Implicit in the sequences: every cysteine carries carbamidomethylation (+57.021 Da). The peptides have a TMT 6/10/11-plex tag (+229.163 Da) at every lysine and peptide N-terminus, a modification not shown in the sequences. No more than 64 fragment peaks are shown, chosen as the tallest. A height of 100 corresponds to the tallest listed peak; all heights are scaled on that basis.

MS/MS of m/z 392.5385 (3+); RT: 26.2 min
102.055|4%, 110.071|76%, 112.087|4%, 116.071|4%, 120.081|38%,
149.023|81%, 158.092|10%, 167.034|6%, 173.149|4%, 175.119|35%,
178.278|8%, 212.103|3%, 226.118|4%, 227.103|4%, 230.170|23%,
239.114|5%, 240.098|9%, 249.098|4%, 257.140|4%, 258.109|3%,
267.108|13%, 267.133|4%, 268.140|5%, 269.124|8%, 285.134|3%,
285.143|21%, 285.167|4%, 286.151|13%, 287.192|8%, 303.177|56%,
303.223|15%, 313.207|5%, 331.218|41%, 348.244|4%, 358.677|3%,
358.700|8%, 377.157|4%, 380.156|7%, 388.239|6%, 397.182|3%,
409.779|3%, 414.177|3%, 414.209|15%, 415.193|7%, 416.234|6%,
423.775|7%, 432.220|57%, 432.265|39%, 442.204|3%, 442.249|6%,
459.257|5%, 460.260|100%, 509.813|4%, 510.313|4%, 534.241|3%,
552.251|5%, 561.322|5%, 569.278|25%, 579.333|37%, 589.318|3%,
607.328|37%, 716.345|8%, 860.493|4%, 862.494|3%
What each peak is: {"Imm-E": 102.06, "Imm-H": 110.07, "Imm-R-NH3": 112.09, "Imm-F": 120.08, "y1-NH3+": 158.09, "y1+": 175.12, "cleaved tag": 230.17, "internal-HE-CO": 239.11, "internal-EQ-H2O": 240.10, "internal-HE-H2O": 249.10, "internal-FH-CO": 257.14, "internal-EQ": 258.11, "internal-HE": 267.11, "internal-FH": 285.13, "y4++": 285.14, "y2-H2O+": 285.17, "y2-NH3+": 286.15, "y2+": 303.18, "a1+": 303.22, "b1+": 331.22, "y5++": 358.68, "internal-EFH": 414.18, "y3-H2O+": 414.21, "y3-NH3+": 415.19, "y3+": 432.22, "a2+": 432.27, "b2-H2O+": 442.25, "b2+": 460.26, "y4-NH3+": 552.25, "y4+": 569.28, "a3+": 579.33, "b3-H2O+": 589.32, "b3+": 607.33, "y5+": 716.35}
Potential peptides: {"TEFHEQR": 0.99}
PTMs: only the fixed ones
Formula: C48[13C]4H79N14[15N]O16
Calculated mass: 1174.5934 Da
Explained intensity: 76%
Precursor neutral mass: 1174.594 Da

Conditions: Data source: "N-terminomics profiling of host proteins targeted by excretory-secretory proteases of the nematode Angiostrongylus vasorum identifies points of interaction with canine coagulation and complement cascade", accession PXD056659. Species in the dataset: Canis lupus familiaris and Angiostrongylus vasorum. The sample: material: serum; health: healthy; tmt channels: Angiostrongylus vasorum ESP-treated and PBS control, 5 dogs each; extract: post-polymer N-terminal peptides (TAILS). Proteolytic enzyme: trypsin. Instrument: Orbitrap Fusion Lumos; fragmentation: HCD.